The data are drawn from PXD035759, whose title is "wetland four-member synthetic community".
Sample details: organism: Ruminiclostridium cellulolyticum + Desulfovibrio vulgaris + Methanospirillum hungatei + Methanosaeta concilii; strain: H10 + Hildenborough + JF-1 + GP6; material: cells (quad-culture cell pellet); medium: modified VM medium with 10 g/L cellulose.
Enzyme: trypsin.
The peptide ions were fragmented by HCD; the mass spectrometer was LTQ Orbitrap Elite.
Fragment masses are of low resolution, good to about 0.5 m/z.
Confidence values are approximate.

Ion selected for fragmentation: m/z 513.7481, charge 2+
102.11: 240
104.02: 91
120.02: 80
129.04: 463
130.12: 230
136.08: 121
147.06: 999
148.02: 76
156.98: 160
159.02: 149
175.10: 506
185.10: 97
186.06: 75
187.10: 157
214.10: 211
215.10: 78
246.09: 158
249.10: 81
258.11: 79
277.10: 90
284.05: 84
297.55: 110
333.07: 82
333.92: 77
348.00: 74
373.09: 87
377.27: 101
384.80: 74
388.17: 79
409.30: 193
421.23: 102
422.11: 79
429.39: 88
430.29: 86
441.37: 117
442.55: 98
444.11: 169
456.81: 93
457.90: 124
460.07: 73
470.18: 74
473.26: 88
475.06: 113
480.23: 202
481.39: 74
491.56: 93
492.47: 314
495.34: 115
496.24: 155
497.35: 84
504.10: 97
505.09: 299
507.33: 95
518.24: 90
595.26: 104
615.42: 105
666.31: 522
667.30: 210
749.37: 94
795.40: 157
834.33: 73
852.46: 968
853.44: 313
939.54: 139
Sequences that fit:
  SSGEWAYVK [99%]
Modifications: none | Monoisotopic mass: 1025.4818 Da | Share of listed intensity explained: 53% | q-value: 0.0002 | Protein match: SH3 type 3 domain protein (Ccel_0830, B8I8H4) | Protein positions: 78-86 | Protein's organism: Ruminiclostridium cellulolyticum | Observed mass: 1025.482 Da | Residues whose order the peaks leave open: V8-K9
Fragment annotation: y2 at 246.09, y3 at 409.30, y4 at 480.23, y5 at 666.31, y6 at 795.40, y7 at 852.46, y8 at 939.54, y8^2 at 470.18, b2 at 175.10, y1-18 at 129.04, y7-18 at 834.33, b2-18 at 156.98, b3-18 at 214.10, y1 or a2 at 147.06, imm(Y) at 136.08, imm(W) at 159.02, y4 isotope at 481.39, y5 isotope at 667.30, y7 isotope at 853.44